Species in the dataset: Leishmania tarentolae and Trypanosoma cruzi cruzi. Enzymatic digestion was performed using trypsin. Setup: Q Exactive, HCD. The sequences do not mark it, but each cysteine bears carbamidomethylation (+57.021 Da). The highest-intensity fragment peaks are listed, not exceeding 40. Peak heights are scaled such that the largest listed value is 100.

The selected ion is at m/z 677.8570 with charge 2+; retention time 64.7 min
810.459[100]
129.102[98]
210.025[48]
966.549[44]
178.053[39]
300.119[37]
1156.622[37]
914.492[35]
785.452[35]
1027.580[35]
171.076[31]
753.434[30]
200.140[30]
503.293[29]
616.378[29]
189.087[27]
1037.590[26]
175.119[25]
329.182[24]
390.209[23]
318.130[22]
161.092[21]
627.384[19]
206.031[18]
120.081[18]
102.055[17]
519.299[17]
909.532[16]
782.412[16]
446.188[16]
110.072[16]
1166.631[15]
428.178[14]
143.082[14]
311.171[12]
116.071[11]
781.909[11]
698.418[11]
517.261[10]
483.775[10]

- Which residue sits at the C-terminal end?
  Arginine, written R.

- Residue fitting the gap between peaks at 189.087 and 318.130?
  With a residue mass of 129.043, glutamate (E) matches the gap of 129.043.

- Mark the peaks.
  y(1) +R (175.119); y(3) +TN (390.209); y(4) +L (503.293); y(5) +L (616.378); y(6) +H (753.434); y(7) +G (810.459); y(8) +V (909.532); y(9) +G (966.549); y(9)^2 (483.775); y(10) +A (1037.590); y(10)^2 (519.299); y(11) +E (1166.631); b(2) +ST (189.087); b(3) +E (318.130); b(5) +AG (446.188); b(2)-H2O (171.076); b(3)-H2O (300.119); b(5)-H2O (428.178); a(2) (161.092); imm. E (102.055); imm. H (110.072)

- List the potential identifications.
  STEAGVGHLLTNR (firm, 99%)
Probable co-eluting peptide: AKELESAPLIER/2 at m/z 678.38, with b(2) (200.140); b(3) (329.182); y(5) (627.384); y(6) (698.418); y(7) (785.452); y(8) (914.492); y(9) (1027.580); y(10) (1156.622)